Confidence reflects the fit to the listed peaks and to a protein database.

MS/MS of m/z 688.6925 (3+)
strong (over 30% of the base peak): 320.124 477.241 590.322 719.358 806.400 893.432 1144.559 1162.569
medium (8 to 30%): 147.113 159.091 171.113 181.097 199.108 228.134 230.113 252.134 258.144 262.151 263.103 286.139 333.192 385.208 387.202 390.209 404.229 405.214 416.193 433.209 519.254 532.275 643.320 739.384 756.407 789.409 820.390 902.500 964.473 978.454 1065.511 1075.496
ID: FDGLVLSGLPTASSELSQSR [near certain]
Formula: C89H146N24O32
Calculated monoisotopic mass: 2063.0535 Da
Matched intensity: 69%
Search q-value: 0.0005
Source protein: Vitellogenin-1 (vit-1, P55155)
Protein positions: 34-53
Protein's organism: Caenorhabditis elegans
Precursor neutral mass: 2063.056 Da
Order not fixed by the main ion series: F1-D2, L6-G8, S14-E15, S19-R20
Peak labels:
262.151 y2
390.209 y3
477.241 y4
590.322 y5
806.400 y7
893.432 y8
964.473 y9
1065.511 y10
1162.569 y11
263.103 b2
320.124 b3
433.209 b4
532.275 b5
789.409 b8
902.500 b9
1144.559 y11-H2O
405.214 a4
171.113 internal-GL
181.097 internal-PT-H2O
199.108 internal-PT
258.144 internal-LSG
286.139 internal-DGL
385.208 internal-DGLV

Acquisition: The specimen is from Caenorhabditis elegans. Sample conditions: material: whole worm lysate, RNA bait pulldown; time: gravid adult; medium: NGM plates with E. coli HB101. Digest: trypsin. Instrument used: Q Exactive. Fragments with a clear isotope pattern were recalculated as singly charged ions.